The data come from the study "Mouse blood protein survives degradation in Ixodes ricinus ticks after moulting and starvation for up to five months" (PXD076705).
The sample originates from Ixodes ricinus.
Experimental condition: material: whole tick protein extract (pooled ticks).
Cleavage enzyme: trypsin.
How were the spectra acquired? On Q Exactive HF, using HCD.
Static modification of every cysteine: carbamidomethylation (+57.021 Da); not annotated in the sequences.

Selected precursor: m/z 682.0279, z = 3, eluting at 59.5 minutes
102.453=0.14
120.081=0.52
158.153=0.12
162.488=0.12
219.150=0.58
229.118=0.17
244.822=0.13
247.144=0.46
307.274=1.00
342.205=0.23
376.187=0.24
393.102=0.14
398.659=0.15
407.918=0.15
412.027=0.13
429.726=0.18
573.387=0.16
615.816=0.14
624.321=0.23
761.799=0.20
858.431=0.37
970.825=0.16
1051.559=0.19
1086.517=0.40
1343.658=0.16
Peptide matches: {"VFLDLLSAVGGNPHAAFGMK": 0.90}
Modifications: none; Chemical formula: C94H146N24O25S; Precursor mass error: +0.3 ppm; Matched intensity: 52%; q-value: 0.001
Marked peaks:
* 219.15 = a(2)
* 120.08 = immonium F
* 247.14 = b(2)
* 1086.52 = y(11)
* 858.43 = y(8)
* 376.19 = internal-FLD
* 624.32 = y(6)
* 342.21 = internal-LDL
* 229.12 = internal-LD
* 1343.66 = y(14)